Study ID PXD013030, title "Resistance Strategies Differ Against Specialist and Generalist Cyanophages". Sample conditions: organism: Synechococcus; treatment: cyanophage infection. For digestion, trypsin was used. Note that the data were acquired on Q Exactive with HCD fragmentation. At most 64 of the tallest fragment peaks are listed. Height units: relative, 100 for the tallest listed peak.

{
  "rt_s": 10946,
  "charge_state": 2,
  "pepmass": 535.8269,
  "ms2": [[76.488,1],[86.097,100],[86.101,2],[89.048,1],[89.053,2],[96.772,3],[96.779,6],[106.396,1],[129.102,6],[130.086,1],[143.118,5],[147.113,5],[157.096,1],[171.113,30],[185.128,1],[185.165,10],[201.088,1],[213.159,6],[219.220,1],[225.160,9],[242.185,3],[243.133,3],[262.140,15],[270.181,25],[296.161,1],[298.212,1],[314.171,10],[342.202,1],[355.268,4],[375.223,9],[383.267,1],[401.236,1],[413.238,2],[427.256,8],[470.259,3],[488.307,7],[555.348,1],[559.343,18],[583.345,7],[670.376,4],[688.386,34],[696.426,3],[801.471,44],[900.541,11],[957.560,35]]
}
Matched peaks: y1 = 147.113; y2 = 262.140; y3 = 375.223; y4 = 488.307; y5 = 559.343; y6 = 688.386; y7 = 801.471; y7(2+) = 401.236; y8 = 900.541; y9 = 957.560; b2 = 171.113; b3 = 270.181; b4 = 383.267; b6 = 583.345; b7 = 696.426; y1-H2O = 129.102; y1-NH3 = 130.086; y6-H2O = 670.376; a2 = 143.118; a3 = 242.185; a4 = 355.268; a6 = 555.348; internal-GV = 157.096; internal-AL = 185.128; internal-VL-CO = 185.165; internal-EA = 201.088; internal-VL = 213.159; internal-LE = 243.133; internal-LEA-H2O = 296.161; internal-ALI = 298.212; internal-LEA = 314.171; internal-VLE = 342.202; internal-VLEA = 413.238; internal-LEAL = 427.256; imm. L/I = 86.097
Candidate: IGVLEALIDK
Reliability: near certain, 99%
Modified residues: none; Elemental formula: C49H87N11O15; Calculated monoisotopic mass: 1069.6383 Da; Cleavages seen: 9 of 9; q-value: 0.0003; Observed mass: 1069.639 Da; Order taken from the database: none